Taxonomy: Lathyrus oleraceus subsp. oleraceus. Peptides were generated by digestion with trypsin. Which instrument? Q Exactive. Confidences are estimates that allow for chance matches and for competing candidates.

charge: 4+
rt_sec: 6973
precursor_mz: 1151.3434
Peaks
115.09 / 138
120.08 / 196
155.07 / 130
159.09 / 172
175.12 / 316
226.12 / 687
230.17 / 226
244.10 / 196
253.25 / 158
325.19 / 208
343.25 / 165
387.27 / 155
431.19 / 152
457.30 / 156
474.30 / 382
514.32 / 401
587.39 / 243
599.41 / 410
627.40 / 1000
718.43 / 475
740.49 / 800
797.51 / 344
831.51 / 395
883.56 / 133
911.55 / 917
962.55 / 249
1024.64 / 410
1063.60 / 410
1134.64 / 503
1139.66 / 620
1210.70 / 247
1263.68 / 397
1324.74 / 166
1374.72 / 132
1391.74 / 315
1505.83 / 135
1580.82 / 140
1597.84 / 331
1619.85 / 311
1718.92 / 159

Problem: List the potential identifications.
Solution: [+229.1629]-INGLLGNIDANTGDPQVGWDTDQFLVDIQEATMIMLSVIR
Posterior probability: 0.99

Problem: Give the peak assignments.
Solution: 120.08 imm(F); 159.09 imm(W); 175.12 y1+; 226.12 int(PQ); 230.17 intact tag; 325.19 int(PQV); 343.25 b1+; 387.27 y3+; 457.30 b2+; 474.30 y4+; 514.32 b3+; 587.39 y5+; 599.41 a4+; 627.40 b4+; 718.43 y6+; 740.49 b5+; 797.51 b6+; 831.51 y7+; 883.56 a7+; 911.55 b7+; 962.55 y8+; 1024.64 b8+; 1063.60 y9+; 1134.64 y10+; 1139.66 b9+; 1210.70 b10+; 1263.68 y11+; 1324.74 b11+; 1374.72 y12-NH3+; 1391.74 y12+; 1580.82 b14-NH3+; 1597.84 b14+; 1619.85 y14+; 1718.92 y15+

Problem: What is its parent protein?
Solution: Xylose isomerase (KIW84_040385, A0A9D4XA28, Pisum sativum), residues 331 to 370.

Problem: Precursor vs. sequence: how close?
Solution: Theoretical m/z = 1151.3410, thus error = +2.1 ppm.

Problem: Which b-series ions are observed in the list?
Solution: b1, b2, b3, b4, b5, b6, b7, b8, b9, b10, b11 and b14.